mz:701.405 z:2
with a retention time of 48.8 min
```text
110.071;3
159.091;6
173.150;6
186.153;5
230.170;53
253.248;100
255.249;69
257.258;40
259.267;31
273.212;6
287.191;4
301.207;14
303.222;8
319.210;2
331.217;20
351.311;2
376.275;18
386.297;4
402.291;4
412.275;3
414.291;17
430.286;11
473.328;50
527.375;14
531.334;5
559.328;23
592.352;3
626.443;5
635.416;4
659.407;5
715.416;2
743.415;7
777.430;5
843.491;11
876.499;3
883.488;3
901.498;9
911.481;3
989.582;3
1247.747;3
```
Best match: [TMT6plex]-TVEPSWPK[TMT6plex]
Probability: 0.90
Close rivals: n/a
PTMs: a TMT 6/10/11-plex tag on the N-terminus and a TMT 6/10/11-plex tag on K8 | Share of listed intensity explained: 39% | Species: Pisum sativum | Neutral mass: 1400.795 Da
Fragment ions: Imm-W (159.091) | intact tag (230.170) | a1 (303.222) | b1 (331.217) | y1 (376.275) | a2 (402.291) | b2-H2O (412.275) | b2 (430.286) | y2 (473.328) | a3 (531.334) | b3 (559.328) | y3 (659.407) | a5 (715.416) | b5 (743.415) | y5 (843.491) | b6-H2O (911.481)

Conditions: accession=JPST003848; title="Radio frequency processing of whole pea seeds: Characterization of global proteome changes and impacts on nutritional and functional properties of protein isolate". Species of origin: Lathyrus oleraceus subsp. oleraceus. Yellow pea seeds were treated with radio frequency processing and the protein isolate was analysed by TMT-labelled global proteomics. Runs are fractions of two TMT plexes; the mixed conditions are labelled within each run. Experimental condition: material: seed protein isolate. Protease: trypsin. The experiment used Q Exactive as its mass spectrometer.